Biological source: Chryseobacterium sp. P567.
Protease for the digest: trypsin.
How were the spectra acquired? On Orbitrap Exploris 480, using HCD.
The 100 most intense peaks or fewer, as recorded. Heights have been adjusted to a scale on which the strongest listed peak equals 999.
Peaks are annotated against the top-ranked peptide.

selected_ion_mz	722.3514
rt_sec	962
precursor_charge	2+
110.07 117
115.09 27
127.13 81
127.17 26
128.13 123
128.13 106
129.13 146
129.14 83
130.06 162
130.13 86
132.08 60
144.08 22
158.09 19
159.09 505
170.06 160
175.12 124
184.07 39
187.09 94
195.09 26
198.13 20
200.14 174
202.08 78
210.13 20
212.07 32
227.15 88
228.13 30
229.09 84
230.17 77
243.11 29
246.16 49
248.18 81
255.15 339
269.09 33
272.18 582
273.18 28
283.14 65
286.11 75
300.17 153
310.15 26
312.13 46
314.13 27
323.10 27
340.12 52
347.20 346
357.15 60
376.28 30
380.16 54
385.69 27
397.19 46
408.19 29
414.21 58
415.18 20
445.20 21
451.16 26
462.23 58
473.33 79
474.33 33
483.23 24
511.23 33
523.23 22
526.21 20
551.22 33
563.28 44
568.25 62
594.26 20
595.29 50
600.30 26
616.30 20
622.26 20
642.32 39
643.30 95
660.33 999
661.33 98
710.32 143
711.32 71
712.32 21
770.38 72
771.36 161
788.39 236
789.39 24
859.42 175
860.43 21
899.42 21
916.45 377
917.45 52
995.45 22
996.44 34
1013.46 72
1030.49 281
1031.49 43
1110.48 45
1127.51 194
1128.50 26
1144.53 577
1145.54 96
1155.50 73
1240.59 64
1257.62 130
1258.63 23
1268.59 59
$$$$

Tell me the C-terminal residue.
R, arginine.

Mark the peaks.
y1 +R 175.12; y2 +A 246.16; y3 +T 347.20; y4 +D 462.23; y5 +T 563.28; y6 +P 660.33; y7 +Q 788.39; y8 +A 859.42; y9 +G 916.45; y10 +N 1030.49; y11 +N 1144.53; y12 +L 1257.62; b2 +WL 300.17; b3 +N 414.21; y1-NH3 158.09; y4-NH3 445.20; y6-H2O 642.32; y6-NH3 643.30; y7-H2O 770.38; y7-NH3 771.36; y7-H2O++ 385.69; y9-NH3 899.42; y10-NH3 1013.46; y11-NH3 1127.51; y12-NH3 1240.59; b3-NH3 397.19; b4-NH3 511.23; b5-NH3 568.25; a2 272.18; internal-LN 228.13; internal-NN 229.09; internal-NGA 243.11; internal-NNG 286.11; internal-PTD 314.13; internal-NNGA 357.15; internal-PTDT 415.18; imm(W) 159.09; reporter 127.13; reporter 128.13; reporter 128.13; reporter 129.13; reporter 129.14; reporter 130.13; a2 isotope 273.18; y6 isotope 661.33; y7 isotope 789.39; y8 isotope 860.43; y9 isotope 917.45; y10 isotope 1031.49; y11-NH3 isotope 1128.50; y11 isotope 1145.54; y12 isotope 1258.63

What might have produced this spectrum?
WLNNGAQPTDTAR
ID confidence: confident, 99%

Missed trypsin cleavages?
None were missed.

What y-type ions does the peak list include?
y1, y2, y3, y4, y5, y6, y7, y8, y9, y10, y11 and y12.